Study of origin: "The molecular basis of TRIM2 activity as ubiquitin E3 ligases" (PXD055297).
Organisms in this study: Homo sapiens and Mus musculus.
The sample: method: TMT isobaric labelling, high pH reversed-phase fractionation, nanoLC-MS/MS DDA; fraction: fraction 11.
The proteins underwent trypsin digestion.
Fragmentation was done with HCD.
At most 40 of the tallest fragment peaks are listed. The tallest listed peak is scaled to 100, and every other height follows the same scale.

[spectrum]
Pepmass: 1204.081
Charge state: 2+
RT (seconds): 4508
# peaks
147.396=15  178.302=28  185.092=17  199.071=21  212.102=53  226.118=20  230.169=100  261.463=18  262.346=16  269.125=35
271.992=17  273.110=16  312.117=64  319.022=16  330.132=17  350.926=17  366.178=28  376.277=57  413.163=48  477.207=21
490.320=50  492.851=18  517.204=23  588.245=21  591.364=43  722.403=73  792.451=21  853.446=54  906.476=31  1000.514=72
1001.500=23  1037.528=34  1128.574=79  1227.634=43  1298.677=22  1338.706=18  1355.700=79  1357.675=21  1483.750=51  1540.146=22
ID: [Acetyl]-ADTTPNGPQGAGAVQFMMTNK[TMT6plex], probability 99%
Share of listed intensity explained: 69%; Backbone bonds with an ion: 12 of 20; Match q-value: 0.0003
Interpreted peaks: {"230.169": "intact tag", "1355.700": "y10", "1128.574": "y7", "722.403": "y4", "1000.514": "y6", "312.117": "b3-18", "376.277": "y1", "853.446": "y5", "212.102": "PN internal", "1483.750": "y12", "490.320": "y2", "413.163": "b4-18", "591.364": "y3", "1227.634": "y8", "269.125": "PNG internal", "366.178": "PNGP internal", "1298.677": "y9", "226.118": "PQ internal", "330.132": "b3"}